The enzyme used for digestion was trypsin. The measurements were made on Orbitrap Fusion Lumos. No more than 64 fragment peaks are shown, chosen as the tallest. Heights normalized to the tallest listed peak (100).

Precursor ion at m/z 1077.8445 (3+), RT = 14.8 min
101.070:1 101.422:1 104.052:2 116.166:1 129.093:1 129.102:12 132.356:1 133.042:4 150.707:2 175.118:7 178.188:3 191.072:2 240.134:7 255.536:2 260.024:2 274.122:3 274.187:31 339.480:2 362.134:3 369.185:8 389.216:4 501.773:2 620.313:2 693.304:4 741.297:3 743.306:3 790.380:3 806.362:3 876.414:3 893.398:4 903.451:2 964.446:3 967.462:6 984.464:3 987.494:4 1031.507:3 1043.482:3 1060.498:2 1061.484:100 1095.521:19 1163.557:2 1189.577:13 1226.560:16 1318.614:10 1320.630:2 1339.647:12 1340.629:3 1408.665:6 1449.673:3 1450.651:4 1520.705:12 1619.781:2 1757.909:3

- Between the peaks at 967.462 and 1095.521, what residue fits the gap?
  Gap of 128.059 observed, consistent with residue mass 128.059 for glutamine (Q).

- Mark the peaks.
  175.118 → y1 +R
274.187 → y2 +V
389.216 → y3 +D
806.362 → y7
893.398 → y8 +S
1061.484 → y10 +PA
1189.577 → y11 +K
1318.614 → y12 +E
1449.673 → y13 +M
1520.705 → y14 +A
1619.781 → y15 +V
362.134 → b3 +DVM[+15.9949]
741.297 → b6 +QNH
967.462 → b8 +LL
1095.521 → b9 +Q
1226.560 → b10 +M
1339.647 → b11 +L
1043.482 → y10-H2O
1060.498 → y19-NH3^2+
790.380 → b7-CH4SO
274.122 → internal LC[+57.0215]
101.070 → Q immonium
104.052 → M immonium
133.042 → C(cam) immonium

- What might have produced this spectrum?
  DVM[+15.9949]QNHLLQMLC[+57.0215]LVAMEKPASTNSDDVR
Confidence in the match: near certain, 99%

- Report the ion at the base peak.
  The identity of the m/z 1061.484 peak is y10: the last 10 residues (PASTNSDDVR), charge 1+.